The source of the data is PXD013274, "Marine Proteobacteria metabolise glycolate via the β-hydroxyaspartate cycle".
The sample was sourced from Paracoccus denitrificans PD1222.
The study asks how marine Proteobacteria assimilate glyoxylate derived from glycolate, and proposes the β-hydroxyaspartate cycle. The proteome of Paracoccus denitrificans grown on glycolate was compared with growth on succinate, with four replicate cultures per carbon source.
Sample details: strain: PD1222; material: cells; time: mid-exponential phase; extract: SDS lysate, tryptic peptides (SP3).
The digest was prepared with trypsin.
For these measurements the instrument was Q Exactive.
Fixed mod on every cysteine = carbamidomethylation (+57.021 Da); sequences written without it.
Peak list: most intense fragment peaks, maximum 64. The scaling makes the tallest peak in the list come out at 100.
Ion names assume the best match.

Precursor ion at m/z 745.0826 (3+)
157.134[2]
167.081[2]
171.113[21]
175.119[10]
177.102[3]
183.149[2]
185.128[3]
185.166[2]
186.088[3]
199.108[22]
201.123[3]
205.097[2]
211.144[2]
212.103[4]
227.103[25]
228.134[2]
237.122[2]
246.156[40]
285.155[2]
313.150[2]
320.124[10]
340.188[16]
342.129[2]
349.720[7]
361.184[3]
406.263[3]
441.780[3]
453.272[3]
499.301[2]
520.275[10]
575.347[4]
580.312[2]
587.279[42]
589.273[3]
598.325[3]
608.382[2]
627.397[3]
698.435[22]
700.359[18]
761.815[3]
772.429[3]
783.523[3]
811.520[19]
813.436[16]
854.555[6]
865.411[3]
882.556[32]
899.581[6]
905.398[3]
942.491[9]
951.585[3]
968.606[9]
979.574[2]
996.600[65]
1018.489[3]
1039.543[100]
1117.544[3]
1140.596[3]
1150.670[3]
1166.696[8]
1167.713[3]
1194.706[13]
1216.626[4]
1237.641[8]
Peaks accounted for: 175.12 y1 | 246.16 y2 | 361.18 y3 | 587.28 y5 | 700.36 y6 | 942.49 y8 | 1039.54 y9 | 520.28 y9 2+ | 1140.60 y10 | 1237.64 y11 | 627.40 b5 | 698.44 b6 | 349.72 b6 2+ | 811.52 b7 | 406.26 b7 2+ | 882.56 b8 | 441.78 b8 2+ | 996.60 b9 | 1194.71 b11 | 979.57 b9-NH3 | 783.52 a7 | 968.61 a9 | 157.13 int(AL-CO) | 171.11 int(PT-CO) | 183.15 int(PI-CO) | 185.13 int(AL) | 186.09 int(AN) | 199.11 int(PT) | 211.14 int(PI) | 212.10 int(NP) | 227.10 int(PE) | 313.15 int(NPT) | 340.19 int(PEI) | 342.13 int(PED) | 453.27 int(PEIL)
Suggested sequence: RPIIFALANPTPEILPEDAR [very strong]
Chemical formula: C102H165N27O29
Calculated monoisotopic mass: 2232.2267 Da
Cleavages seen: 13 of 19
Source protein: Malate dehydrogenase (Oxaloacetate-decarboxylating) (NADP(+))., Phosphate acetyltransferase (Pden_2224, A1B472)
Location: 283-302
Neutral mass: 2232.226 Da